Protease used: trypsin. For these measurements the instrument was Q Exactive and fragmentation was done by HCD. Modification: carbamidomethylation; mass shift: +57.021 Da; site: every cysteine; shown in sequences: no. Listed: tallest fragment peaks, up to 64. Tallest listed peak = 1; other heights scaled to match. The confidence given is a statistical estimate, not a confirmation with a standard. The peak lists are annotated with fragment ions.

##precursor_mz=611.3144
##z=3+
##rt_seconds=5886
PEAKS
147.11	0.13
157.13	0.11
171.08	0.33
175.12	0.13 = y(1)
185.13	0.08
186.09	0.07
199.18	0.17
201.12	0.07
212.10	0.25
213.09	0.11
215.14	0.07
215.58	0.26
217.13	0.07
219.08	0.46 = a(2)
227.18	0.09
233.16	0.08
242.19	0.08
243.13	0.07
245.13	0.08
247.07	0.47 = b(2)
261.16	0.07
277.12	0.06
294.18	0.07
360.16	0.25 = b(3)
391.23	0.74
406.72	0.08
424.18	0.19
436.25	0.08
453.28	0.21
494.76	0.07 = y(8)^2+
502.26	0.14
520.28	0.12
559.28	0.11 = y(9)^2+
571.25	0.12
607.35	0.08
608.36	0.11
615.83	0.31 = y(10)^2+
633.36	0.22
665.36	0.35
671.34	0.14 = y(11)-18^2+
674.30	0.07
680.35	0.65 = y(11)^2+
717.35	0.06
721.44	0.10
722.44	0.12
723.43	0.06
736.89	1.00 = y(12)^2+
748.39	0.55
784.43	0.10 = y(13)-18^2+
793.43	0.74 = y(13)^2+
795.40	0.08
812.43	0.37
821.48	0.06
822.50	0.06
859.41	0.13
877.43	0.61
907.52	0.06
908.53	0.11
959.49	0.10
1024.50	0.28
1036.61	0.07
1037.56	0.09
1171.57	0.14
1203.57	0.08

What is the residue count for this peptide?
Residue count: 15.

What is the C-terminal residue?
It is arginine (R).

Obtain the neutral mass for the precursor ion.
(m/z − 1.00728) × 3 = 1830.921 Da.

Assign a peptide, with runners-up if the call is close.
DMLLELEEQLAESRR - 0.99

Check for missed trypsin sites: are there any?
1, on the C-terminal side of R14.

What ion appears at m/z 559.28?
Ion y(9)^2+ is the peak at m/z 559.28: the last 9 residues (EEQLAESRR), charge 2+.